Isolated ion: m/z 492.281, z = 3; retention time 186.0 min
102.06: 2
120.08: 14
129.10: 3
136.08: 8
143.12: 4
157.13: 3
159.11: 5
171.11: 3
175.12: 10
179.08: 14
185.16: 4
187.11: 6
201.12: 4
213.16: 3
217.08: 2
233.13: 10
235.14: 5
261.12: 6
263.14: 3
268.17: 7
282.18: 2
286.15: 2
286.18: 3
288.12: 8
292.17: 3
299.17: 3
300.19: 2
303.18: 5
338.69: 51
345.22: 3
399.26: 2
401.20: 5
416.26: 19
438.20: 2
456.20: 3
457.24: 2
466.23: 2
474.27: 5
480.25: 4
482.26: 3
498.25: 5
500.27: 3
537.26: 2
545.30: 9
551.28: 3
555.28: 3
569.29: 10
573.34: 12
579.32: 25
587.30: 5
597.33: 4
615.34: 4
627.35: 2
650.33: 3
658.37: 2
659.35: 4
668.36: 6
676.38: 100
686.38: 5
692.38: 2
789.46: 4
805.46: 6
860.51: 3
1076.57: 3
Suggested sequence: VSVLSEALPYIQR
Estimated probability: 99%
Modifications: none
Calculated mass: 1473.8191 Da
Cleavages seen: 10 of 12
Residues whose order the peaks leave open: V1-S2, S5-E6
Ion assignments: E immonium 102.06, Y immonium 136.08, a2 159.11, y1 175.12, int. VL-CO 185.16, b2 187.11, int. LS 201.12, int. VL 213.16, int. SE 217.08, int. PY-CO 233.13, int. PY 261.12, b3-H2O 268.17, int. ALP 282.18, y2-NH3 286.15, b3 286.18, int. SEA 288.12, int. SVL 300.19, y2 303.18, y5++ 338.69, b4 399.26, int. LSEA 401.20, y3 416.26, y4 579.32, b6-H2O 597.33, b6 615.34, a7 658.37, y5-NH3 659.35, b7-H2O 668.36, y5 676.38, b7 686.38, y6 789.46, y7 860.51, y9 1076.57

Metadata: The sample: organism: Synechococcus; treatment: cyanophage infection. The digestion used trypsin. Instrument: Q Exactive, HCD.